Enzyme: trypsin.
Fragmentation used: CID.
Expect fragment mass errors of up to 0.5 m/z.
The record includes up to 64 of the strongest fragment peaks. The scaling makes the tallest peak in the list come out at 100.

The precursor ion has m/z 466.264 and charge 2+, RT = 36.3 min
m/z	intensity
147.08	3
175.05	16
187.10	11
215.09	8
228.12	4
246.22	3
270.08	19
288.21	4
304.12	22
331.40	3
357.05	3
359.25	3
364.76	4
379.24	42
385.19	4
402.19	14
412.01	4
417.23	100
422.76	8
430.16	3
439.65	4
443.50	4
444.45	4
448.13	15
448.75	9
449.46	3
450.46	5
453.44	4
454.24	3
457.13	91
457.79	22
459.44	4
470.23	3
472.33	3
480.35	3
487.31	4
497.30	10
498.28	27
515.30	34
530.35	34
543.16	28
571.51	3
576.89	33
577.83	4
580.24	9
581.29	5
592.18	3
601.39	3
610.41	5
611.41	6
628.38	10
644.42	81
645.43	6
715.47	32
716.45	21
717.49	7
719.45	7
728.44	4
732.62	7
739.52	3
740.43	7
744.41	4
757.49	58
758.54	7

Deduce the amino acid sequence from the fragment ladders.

Precursor m/z = 466.264, charge = 2+, neutral mass = 930.513 Da.

y ladder (C-terminus first), start = water + proton (19.018):
y2 304.12: +285.10 = a mass that would fit E + R, or V + W
y3 417.23: +113.11 = L/I
y4 530.35: +113.12 = L/I
y5 644.42: +114.07 = N
y6 757.49: +113.07 = L/I
Between the last y ion and the whole peptide (MH+): 174.03 = a mass that would fit A + C, or S + S

Start at 1.007 (a proton) and follow the b series from the N-terminus:
b? 288.21: +287.20 = a mass that would fit M + R, or T + W
b? 402.19: +113.98 = N
b? 515.30: +113.11 = L/I
b? 628.38: +113.08 = L/I
End of the b ladder to MH+ - H2O: 285.13 = a mass that would fit E + R, or V + W

These singly charged ions give only part of the sequence: {174.03}LNLL{285.10}. Any L could be I.

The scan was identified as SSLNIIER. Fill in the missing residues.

174.03 = SS (calculated 174.064)
285.10 = ER (calculated 285.144)
Peptide mass: 930.513 Da (calculated).

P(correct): 99%
Annotation: a2 = 147.08 | b2 or y1 = 175.05 | b3-H2O = 270.08 | b3 = 288.21 | y2 = 304.12 | y6²⁺ = 379.24 | b4-NH3 = 385.19 | b4 = 402.19 | y3 = 417.23 | p-H2O²⁺ = 457.13 | a5 = 487.31 | b5-H2O = 497.30 | b5-NH3 = 498.28 | b5 = 515.30 | y4 = 530.35 | b6-H2O = 610.41 | b6-NH3 = 611.41 | b6 = 628.38 | y5 = 644.42 | y5 M+1 = 645.43 | y6 = 757.49 | y6 M+1 = 758.54